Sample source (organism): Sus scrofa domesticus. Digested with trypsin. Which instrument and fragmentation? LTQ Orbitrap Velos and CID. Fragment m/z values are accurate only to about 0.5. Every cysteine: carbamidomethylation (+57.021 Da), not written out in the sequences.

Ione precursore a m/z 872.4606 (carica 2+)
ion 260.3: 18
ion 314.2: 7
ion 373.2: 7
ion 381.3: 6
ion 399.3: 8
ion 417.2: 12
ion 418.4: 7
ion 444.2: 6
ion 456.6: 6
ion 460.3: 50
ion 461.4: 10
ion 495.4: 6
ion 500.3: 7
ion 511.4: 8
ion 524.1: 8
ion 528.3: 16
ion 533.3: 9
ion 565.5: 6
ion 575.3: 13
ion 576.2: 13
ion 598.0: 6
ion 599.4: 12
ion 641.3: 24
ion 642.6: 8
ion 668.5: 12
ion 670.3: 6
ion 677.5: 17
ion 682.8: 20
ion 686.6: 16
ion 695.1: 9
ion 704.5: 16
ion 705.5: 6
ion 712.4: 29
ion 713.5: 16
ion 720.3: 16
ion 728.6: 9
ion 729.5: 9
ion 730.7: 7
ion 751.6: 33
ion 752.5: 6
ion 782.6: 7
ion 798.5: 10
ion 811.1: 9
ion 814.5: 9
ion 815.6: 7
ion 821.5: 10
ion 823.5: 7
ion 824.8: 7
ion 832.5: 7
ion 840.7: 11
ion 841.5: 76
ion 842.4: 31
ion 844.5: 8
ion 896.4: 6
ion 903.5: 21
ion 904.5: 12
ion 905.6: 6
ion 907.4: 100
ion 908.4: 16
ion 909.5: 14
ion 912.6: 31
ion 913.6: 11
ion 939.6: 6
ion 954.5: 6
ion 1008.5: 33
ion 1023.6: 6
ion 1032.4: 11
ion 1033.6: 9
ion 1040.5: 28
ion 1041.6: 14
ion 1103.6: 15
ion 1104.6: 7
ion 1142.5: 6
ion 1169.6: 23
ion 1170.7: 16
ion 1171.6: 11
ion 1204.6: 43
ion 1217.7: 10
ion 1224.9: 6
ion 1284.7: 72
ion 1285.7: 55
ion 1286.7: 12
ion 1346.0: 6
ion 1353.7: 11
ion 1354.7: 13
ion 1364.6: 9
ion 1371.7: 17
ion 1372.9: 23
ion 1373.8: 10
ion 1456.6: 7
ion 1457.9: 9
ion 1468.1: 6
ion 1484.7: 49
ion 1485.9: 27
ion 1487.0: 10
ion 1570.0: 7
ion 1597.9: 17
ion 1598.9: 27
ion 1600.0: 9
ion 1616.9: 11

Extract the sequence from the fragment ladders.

The neutral mass calculated from the precursor m/z 872.4606 and charge 2+ is 1742.907 Da.

y-ion series, C-terminus onward, starting at 19.018 (water plus a proton):
y2 260.3: +241.3 = possibly K/Q + L/I (order not shown)
y3 373.2: +112.9 = L/I
y4 460.3: +87.1 = S
y5 575.3: +115.0 = D
y6 704.5: +129.2 = E
y7 832.5: +128.0 = K/Q
y8 903.5: +71.0 = A
y10 1103.6: +200.1 = possibly A + E, or L/I + S, or T + V (order not shown)
Going from the last y ion to the whole peptide (MH+): 640.3 = a gap of unknown composition

We read the b series from the N-terminus, starting from a proton (1.007):
b ion 399.3: +398.3 = a gap of unknown composition
b ion 528.3: +129.0 = E
b ion 641.3: +113.0 = L/I
b ion 712.4: +71.1 = A
b ion 841.5: +129.1 = E
b ion 912.6: +71.1 = A
b ion 1040.5: +127.9 = K/Q
b ion 1169.6: +129.1 = E
b ion 1284.7: +115.1 = D
b ion 1371.7: +87.0 = S
b ion 1484.7: +113.0 = L/I
b ion 1597.9: +113.2 = L/I
Mass difference, last b ion to MH+ minus H2O: 128.0 = K/Q

These steps get as far as <398.3>ELAEA(K/Q)EDSLL(K/Q), leaving the gaps open. Any L could be I.

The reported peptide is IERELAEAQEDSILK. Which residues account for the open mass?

IER accounts for the 398.3 gap (calc. 398.228).
The peptide's calculated mass is 1742.905 Da.

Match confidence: 99%
Fragment ions: 260.3 y2 | 373.2 y3 | 381.3 b3-H2O | 399.3 b3 | 460.3 y4 | 461.4 y4 iso1 | 500.3 a4 | 511.4 b4-NH3 | 528.3 b4 | 575.3 y5 | 641.3 b5 | 704.5 y6 | 705.5 y6 iso1 | 712.4 b6 | 713.5 b6 iso1 | 751.6 y13++ | 823.5 b7-H2O | 832.5 y7 | 841.5 b7 | 842.4 b7 iso1 | 903.5 y8 | 904.5 y8 iso1 | 912.6 b8 | 913.6 b8 iso1 | 1023.6 b9-NH3 | 1040.5 b9 | 1041.6 b9 iso1 | 1103.6 y10 | 1104.6 y10 iso1 | 1169.6 b10 | 1170.7 b10 iso1 | 1284.7 b11 | 1285.7 b11 iso1 | 1353.7 b12-H2O | 1354.7 b12-NH3 | 1371.7 b12 | 1484.7 b13 | 1485.9 b13 iso1 | 1597.9 b14